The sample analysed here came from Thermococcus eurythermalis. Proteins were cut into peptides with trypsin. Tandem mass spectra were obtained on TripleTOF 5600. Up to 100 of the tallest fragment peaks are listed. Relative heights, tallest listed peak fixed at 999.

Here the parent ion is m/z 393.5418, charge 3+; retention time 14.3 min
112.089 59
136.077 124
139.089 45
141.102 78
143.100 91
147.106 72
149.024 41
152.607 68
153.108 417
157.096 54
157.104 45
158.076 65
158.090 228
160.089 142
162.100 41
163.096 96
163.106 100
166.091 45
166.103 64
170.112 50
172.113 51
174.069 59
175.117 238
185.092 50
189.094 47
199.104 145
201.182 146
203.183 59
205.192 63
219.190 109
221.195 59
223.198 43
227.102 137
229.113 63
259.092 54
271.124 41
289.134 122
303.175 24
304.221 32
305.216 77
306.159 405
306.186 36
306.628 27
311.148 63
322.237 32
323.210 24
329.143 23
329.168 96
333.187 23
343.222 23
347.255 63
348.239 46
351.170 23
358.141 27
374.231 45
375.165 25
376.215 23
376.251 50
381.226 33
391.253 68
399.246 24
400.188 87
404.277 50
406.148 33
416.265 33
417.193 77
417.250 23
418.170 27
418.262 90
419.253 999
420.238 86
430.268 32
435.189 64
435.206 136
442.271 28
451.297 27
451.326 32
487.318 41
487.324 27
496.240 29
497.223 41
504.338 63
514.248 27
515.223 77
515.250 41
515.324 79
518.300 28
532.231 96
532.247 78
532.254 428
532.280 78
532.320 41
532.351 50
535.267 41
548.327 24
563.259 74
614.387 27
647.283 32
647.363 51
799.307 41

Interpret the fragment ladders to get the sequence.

A neutral mass of 1177.604 Da follows from the precursor at m/z 393.5418 with charge 3+.

The y ladder begins at 19.018 (water plus a proton) and is read from the C-terminus:
y1 175.117: +156.099 = R
y2 306.159: +131.042 = M
y3 435.206: +129.047 = E
y4 532.254: +97.048 = P
y5 647.283: +115.029 = D
Mass difference, last y ion to MH+: 531.33 = possibly A + R, or L/I + N, or Q + V, after taking off the terminal +304.21 (order not shown)

The b ladder begins at 1.007 (a proton) and is read from the N-terminus:
b1 419.253: +418.246 = N with the terminal +304.21
b3 647.363: +228.110 = possibly D + L/I, or E + V, or M + P (order not shown)

Joining the ladders at b 419.253 and y 647.283: 113.08 = L/I

The peptide assignment is (itraq8)-NLDPEMR, for which the calculated mass is 1177.607 Da. The steps do not tell L from I, so the letters chosen there are not shown by the ladders.

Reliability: confident
Peaks accounted for:
- 158.090: y1-NH3
- 175.117: y1
- 289.134: y2-NH3
- 306.159: y2
- 358.141: int. PEM
- 391.253: a1
- 417.193: y3-H2O
- 418.170: y3-NH3
- 419.253: b1
- 435.206: y3
- 504.338: a2
- 514.248: y4-H2O
- 515.223: y4-NH3
- 532.254: y4
- 647.283: y5
- 647.363: b3